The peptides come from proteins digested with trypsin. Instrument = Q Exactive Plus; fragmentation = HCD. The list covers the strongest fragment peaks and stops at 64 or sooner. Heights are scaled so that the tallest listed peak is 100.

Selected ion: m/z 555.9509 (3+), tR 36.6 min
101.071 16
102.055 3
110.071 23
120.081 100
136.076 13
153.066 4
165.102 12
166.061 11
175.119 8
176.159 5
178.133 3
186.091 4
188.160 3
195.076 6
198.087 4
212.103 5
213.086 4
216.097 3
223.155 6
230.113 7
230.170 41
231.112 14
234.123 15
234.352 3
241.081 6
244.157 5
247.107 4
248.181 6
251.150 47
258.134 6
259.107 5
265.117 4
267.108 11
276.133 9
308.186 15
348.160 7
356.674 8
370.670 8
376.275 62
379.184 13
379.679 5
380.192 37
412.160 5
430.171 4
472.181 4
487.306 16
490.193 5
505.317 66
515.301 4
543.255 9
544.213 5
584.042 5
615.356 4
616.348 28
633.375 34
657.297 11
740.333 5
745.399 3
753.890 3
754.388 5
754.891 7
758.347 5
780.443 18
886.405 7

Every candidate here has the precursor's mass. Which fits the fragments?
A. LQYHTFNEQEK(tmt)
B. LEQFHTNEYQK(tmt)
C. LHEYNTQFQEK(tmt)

(C)

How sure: 99%
Fragment matches:
101.071 imm. Q
102.055 imm. E
110.071 imm. H
120.081 imm. F
136.076 imm. Y
198.087 internal-NT-H2O
212.103 internal-TQ-H2O
216.097 internal-NT
223.155 a2
230.113 internal-TQ
230.170 cleaved tag
244.157 y2-H2O^2+
251.150 b2
267.108 internal-HE
276.133 internal-QF
308.186 y3-H2O^2+
370.670 b6-H2O^2+
376.275 y1
379.679 b6^2+
380.192 b3
412.160 internal-HEY-H2O
430.171 internal-HEY
487.306 y2-H2O
505.317 y2
543.255 b4
544.213 internal-HEYN
616.348 y3-NH3
633.375 y3
657.297 b5
740.333 b6-H2O
758.347 b6
780.443 y4
886.405 b7